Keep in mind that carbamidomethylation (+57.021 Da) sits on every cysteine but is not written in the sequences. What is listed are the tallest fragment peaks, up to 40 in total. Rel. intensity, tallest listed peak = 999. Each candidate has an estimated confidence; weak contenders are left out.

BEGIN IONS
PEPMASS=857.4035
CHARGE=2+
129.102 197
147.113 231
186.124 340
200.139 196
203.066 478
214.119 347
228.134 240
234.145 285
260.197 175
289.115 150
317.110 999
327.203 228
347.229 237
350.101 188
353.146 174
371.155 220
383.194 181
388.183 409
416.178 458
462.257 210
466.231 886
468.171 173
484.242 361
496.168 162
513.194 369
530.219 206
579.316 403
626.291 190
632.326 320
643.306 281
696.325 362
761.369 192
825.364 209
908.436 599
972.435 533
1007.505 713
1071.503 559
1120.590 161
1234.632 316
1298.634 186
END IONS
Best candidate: SDNVNIVFESM[Oxidation]DLSK
Est. probability: 99%
Formula: C72H116N18O28S
Theoretical neutral mass: 1712.7927 Da
Matched intensity: 78%
Backbone bonds with an ion: 12 of 14
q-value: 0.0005
Neutral mass: 1712.792 Da
Order taken from the database: S1-D2, S10-M11
Peak annotations:
* 129.102 = y1-H2O
* 147.113 = y1
* 186.124 = internal-NV-CO
* 200.139 = internal-NI-CO
* 203.066 = b2
* 214.119 = internal-NV
* 228.134 = internal-NI
* 234.145 = y2
* 289.115 = a3
* 317.110 = b3
* 327.203 = internal-VNI
* 347.229 = y3
* 350.101 = internal-SM[Oxidation]D
* 388.183 = a4
* 416.178 = b4
* 462.257 = y4
* 513.194 = b5-NH3
* 530.219 = b5
* 632.326 = y6-CH4SO
* 643.306 = b6
* 696.325 = y6
* 761.369 = y7-CH4SO
* 825.364 = y7
* 908.436 = y8-CH4SO
* 972.435 = y8
* 1007.505 = y9-CH4SO
* 1071.503 = y9
* 1120.590 = y10-CH4SO
* 1234.632 = y11-CH4SO
* 1298.634 = y11

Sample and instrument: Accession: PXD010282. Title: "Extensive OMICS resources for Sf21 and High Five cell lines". The study covers Spodoptera frugiperda and Trichoplusia ni. Conditions of this sample: strain: Sf21; material: cells; extract: tryptic peptides, high pH reversed-phase prefractionated; method: MaxQuant Andromeda peak list, HCD FTMS. Enzyme used for proteolysis: trypsin. Multiply charged fragments may be listed at their singly charged m/z, since the data were charge-deconvoluted.